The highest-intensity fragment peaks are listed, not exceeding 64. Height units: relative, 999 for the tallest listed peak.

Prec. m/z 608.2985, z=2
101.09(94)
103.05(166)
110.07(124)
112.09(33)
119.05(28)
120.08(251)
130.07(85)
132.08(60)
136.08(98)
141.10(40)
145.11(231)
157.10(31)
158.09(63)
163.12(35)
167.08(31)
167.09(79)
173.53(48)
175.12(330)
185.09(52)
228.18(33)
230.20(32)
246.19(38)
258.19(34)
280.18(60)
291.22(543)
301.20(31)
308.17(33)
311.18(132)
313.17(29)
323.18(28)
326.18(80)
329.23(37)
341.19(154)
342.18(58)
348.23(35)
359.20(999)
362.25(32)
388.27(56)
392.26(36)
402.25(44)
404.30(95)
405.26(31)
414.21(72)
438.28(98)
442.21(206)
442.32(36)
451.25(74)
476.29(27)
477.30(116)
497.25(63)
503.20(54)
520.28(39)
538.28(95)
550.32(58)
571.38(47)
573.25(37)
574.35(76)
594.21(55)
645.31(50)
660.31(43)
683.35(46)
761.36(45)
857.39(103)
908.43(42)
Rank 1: [iTRAQ4plex]-YFTWDPSR (prob. 98%)
Modified residues: an iTRAQ 4-plex tag on the N-terminus
Chemical formula: C55[13C]3H78N13[15N]O15
Calculated monoisotopic mass: 1214.5842 Da
Precursor mass error: -1.4 ppm
Explained intensity: 44%
Protein: Neutral alpha-glucosidase AB (GANAB, Q14697)
Location: 438-445
Taxon: Homo sapiens
Fragment assignments: 175.12 y1 | 359.20 y3 | 660.31 y5 | 761.36 y6 | 908.43 y7 | 308.17 b1 | 857.39 b5 | 158.09 y1-NH3 | 341.19 y3-H2O | 342.18 y3-NH3 | 538.28 b3-H2O | 280.18 a1 | 112.09 imm. R-NH3 | 120.08 imm. F | 136.08 imm. Y | 145.11 tag ion

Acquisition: The sample comes from Homo sapiens. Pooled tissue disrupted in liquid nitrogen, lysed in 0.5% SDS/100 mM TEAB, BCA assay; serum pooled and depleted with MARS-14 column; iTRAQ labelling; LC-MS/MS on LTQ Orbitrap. Sample conditions: material: brain vessel tissue; groups in itraq mix: control and three intracranial aneurysm subgroups (pooled). Digestion was done with trypsin. Acquisition details: instrument LTQ Orbitrap, fragmentation HCD.